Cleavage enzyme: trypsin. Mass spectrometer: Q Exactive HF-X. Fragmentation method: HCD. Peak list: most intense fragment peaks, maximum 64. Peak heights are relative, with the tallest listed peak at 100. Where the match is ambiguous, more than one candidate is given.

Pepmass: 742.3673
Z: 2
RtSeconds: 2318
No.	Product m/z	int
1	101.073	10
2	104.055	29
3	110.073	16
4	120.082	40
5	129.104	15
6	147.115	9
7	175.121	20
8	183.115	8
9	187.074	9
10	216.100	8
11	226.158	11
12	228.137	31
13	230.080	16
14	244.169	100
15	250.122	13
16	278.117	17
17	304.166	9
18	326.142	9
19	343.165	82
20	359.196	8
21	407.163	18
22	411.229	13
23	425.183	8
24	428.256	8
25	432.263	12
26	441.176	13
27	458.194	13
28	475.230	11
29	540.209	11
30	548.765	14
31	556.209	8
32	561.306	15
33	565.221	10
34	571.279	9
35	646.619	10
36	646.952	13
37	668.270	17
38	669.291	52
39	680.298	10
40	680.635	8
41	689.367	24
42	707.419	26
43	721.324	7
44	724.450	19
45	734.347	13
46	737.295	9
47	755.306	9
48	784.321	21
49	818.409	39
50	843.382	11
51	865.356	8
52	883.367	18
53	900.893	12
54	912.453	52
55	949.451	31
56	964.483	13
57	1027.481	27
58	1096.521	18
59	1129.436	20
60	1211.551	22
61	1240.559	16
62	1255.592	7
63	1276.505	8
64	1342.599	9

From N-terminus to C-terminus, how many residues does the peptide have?
Length: 13 residues.

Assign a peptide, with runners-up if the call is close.
1) NYEIGTFGDKDPK: 0.99

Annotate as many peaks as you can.
120.082 (Imm-F), 129.104 (y1-H2O), 147.115 (y1), 226.158 (y2-H2O), 244.169 (y2), 250.122 (a2), 278.117 (b2), 359.196 (y3), 407.163 (b3), 964.483 (y9), 1240.559 (b11)

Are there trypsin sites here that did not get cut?
Cleavage was missed after K10, for a total of 1.

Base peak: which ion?
m/z 244.169 is y2: the last 2 residues (PK), charge 1+.

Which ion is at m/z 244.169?
You are looking at y2 at m/z 244.169, which corresponds to the last 2 residues (PK), charge 1+.

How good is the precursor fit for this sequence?
Theory gives m/z 742.3568; the error is then +14.1 ppm.